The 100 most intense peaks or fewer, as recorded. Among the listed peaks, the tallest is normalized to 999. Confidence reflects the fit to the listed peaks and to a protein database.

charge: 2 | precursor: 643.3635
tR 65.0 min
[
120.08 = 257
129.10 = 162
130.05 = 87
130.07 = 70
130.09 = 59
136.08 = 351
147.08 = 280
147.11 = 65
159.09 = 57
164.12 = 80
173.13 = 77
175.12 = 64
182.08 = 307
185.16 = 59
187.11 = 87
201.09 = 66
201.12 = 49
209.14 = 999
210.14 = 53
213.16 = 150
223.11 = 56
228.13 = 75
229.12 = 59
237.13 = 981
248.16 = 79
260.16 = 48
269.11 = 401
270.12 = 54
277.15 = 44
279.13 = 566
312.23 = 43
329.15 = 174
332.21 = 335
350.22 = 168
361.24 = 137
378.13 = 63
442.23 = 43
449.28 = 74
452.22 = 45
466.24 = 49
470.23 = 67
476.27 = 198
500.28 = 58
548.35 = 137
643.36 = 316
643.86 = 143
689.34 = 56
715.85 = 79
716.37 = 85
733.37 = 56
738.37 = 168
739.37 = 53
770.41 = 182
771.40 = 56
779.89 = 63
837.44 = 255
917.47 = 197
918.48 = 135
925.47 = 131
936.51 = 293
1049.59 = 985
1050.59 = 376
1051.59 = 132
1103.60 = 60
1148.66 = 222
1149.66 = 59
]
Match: HVLVVFDDLTK (secure, 99%)
Monoisotopic mass: 1284.7078 Da; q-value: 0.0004; Residues the ladder does not order: F6-D7
Peak annotations: {"147.11": "y1", "248.16": "y2", "361.24": "y3", "476.27": "y4", "738.37": "y6", "837.44": "y7", "936.51": "y8", "1049.59": "y9", "1148.66": "y10", "237.13": "b2", "350.22": "b3", "449.28": "b4", "548.35": "b5", "925.47": "b8", "129.10": "y1-18", "130.09": "y1-17", "332.21": "b3-18", "209.14": "a2", "643.36": "precursor(2+)", "185.16": "int(VL-28)", "201.12": "int(DL-28)", "213.16": "int(VL)", "229.12": "int(DL)", "312.23": "int(VLV)", "378.13": "int(FDD)", "120.08": "Imm-F", "210.14": "a2 M+1", "643.86": "precursor(2+) M+1", "739.37": "y6 M+1", "1050.59": "y9 M+1", "1051.59": "y9 M+2", "1149.66": "y10 M+1"}

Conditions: Enzyme: trypsin. How were the spectra acquired? On Q Exactive, using HCD.